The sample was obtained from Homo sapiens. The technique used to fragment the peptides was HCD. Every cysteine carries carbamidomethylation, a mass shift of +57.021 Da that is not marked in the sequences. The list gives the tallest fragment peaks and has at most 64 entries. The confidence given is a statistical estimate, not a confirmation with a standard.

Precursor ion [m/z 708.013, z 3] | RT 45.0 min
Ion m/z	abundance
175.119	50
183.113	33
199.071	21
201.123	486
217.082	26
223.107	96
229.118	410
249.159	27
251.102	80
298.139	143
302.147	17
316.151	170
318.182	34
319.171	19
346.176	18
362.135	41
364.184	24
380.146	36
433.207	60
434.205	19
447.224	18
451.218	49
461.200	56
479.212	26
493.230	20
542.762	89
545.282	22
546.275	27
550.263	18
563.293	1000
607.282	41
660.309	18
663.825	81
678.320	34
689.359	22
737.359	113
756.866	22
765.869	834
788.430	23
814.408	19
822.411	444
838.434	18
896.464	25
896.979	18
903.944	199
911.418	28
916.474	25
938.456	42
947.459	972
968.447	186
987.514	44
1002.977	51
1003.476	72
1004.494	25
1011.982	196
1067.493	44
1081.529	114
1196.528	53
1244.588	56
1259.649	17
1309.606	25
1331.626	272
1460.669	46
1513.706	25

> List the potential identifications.
VESYIGFIESYRDPFGSR
Assignment confidence: very strong, 99%

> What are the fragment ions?
563.293: y_5
947.459: y_16++
765.869: y_13++
201.123: a_2
822.411: y_14++
229.118: b_2
903.944: y_15++
1011.982: y_17++
316.151: b_3
298.139: b_3-H2O
737.359: y_12++
223.107: internal-SY-CO
542.762: y_9++
663.825: y_11++
251.102: internal-SY
1003.476: y_17-NH3++
461.200: b_4-H2O
1196.528: y_10-NH3
1002.977: y_17-H2O++
175.119: y_1
451.218: a_4
1067.493: y_9-NH3
938.456: y_16-H2O++
607.282: y_10++
362.135: internal-ESY-H2O
380.146: internal-ESY
318.182: internal-IGF
678.320: y_6
217.082: internal-ES
479.212: b_4
1309.606: y_11-NH3
1513.706: y_13-NH3
364.184: internal-SYI
545.282: y_5-H2O
756.866: y_13-H2O++
199.071: internal-ES-H2O
493.230: internal-ESYI
319.171: y_3
447.224: internal-GFIE
660.309: y_6-H2O
346.176: internal-SYI-H2O
302.147: y_3-NH3

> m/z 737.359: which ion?
The peak at m/z 737.359 belongs to y_12++, i.e. the last 12 residues (FIESYRDPFGSR), charge 2+.